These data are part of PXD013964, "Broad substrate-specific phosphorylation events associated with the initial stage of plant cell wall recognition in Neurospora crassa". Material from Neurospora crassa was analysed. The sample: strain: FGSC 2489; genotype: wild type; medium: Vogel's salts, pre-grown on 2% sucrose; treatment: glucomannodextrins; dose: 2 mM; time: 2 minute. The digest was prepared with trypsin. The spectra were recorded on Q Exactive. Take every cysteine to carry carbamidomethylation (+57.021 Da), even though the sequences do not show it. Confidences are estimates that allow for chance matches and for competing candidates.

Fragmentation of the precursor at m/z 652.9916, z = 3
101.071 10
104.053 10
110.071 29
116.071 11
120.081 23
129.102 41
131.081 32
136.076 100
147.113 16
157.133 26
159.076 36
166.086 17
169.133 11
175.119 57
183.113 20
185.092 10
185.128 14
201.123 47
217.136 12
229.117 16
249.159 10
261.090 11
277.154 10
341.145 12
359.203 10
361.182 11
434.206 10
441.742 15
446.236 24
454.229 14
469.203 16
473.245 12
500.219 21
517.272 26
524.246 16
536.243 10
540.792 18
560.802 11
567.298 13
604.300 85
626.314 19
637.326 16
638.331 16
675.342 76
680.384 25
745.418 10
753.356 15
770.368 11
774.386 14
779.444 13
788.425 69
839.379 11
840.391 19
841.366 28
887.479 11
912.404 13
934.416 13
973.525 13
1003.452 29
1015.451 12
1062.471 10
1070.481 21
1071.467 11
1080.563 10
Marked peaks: 175.119 is y1+, 446.236 is y4+, 517.272 is y5+, 604.300 is y6+, 675.342 is y7+, 788.425 is y8+, 159.076 is b2+, 770.368 is b8+, 500.219 is b10++, 1070.481 is b11+, 131.081 is a2+, 469.203 is PAAND internal
Interpretation: SADEKPAANDAVLASAAE[Methyl]GR - moderate